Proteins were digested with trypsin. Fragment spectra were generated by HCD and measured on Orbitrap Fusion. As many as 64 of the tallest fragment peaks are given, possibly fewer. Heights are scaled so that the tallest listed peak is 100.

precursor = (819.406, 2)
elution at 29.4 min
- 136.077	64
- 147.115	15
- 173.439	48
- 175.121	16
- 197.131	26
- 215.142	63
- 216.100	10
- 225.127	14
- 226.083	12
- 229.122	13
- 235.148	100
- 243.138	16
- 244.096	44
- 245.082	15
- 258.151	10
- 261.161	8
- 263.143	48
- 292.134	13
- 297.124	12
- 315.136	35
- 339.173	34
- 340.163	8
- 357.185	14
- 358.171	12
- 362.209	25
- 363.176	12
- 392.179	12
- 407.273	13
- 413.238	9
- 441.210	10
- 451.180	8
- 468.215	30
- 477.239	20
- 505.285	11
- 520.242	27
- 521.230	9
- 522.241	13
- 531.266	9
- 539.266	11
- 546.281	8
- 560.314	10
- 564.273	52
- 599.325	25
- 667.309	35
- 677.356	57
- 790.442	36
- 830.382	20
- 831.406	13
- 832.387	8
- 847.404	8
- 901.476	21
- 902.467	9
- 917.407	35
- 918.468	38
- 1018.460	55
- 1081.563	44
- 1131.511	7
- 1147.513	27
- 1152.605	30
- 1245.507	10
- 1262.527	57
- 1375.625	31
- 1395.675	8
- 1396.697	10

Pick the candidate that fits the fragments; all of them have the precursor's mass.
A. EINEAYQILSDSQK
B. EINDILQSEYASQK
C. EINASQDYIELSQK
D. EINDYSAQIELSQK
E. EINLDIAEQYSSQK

Choose A, EINEAYQILSDSQK. b and y ions matched: 10 for A, 4 for B, 4 for C, 4 for D and 4 for E.

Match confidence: firm
Ion assignments:
| m/z | ion |
|---|---|
| 136.077 | Imm-Y |
| 147.115 | y1 |
| 215.142 | a2 |
| 225.127 | b2-18 |
| 243.138 | b2 |
| 258.151 | y2-17 |
| 297.124 | internal NEA-18 |
| 315.136 | internal NEA |
| 339.173 | b3-18 |
| 357.185 | b3 |
| 362.209 | y3 |
| 468.215 | b4-18 |
| 477.239 | y4 |
| 564.273 | y5 |
| 677.356 | y6 |
| 790.442 | y7 |
| 830.382 | b7-18 |
| 901.476 | y8-17 |
| 1081.563 | y9 |
| 1152.605 | y10 |
| 1395.675 | y12 |
Likely interfering peptide: YVLNETSYFGAGC[Carbamidomethyl]R (2+, m/z 818.88): y1 175.121, b2 263.143, y3 392.179, y6 667.309, y8 917.407, y9 1018.460